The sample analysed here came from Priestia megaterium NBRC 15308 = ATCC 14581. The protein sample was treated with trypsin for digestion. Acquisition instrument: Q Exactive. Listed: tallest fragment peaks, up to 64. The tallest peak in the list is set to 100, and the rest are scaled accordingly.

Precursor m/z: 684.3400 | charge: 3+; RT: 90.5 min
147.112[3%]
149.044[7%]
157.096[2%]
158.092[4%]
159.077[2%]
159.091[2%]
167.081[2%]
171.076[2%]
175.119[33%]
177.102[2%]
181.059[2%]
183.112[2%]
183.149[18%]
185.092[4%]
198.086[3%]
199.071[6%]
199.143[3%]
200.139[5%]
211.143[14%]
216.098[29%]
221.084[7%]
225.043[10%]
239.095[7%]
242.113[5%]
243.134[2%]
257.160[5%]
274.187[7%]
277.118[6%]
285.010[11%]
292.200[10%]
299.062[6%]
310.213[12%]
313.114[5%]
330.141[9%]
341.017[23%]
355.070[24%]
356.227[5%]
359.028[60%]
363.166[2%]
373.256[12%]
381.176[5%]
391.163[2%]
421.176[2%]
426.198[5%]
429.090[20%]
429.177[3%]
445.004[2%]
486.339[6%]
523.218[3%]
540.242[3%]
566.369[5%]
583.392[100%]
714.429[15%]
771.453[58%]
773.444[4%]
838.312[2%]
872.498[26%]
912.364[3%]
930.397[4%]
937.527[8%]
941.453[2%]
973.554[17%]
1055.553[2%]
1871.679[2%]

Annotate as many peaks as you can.
175.119  y1 +R
274.187  y2 +V
373.256  y3 +V
486.339  y4 +I
583.392  y5 +P
292.200  y5++
714.429  y6 +M
771.453  y7 +G
872.498  y8 +T
973.554  y9 +T
216.098  b2 +TN
330.141  b3 +N
158.092  y1-NH3
257.160  y2-NH3
356.227  y3-NH3
566.369  y5-NH3
198.086  b2-H2O
199.071  b2-NH3
313.114  b3-NH3
426.198  b4-NH3
540.242  b6-NH3
930.397  b10-NH3
159.077  internal-TG
183.149  internal-PI-CO
199.143  internal-VV
211.143  internal-PI
277.118  internal-FE
310.213  internal-PIV
391.163  internal-GGFE

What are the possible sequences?
1. TNNLGGFEGGMTTGMPIVVR - 99%

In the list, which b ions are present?
b2 and b3.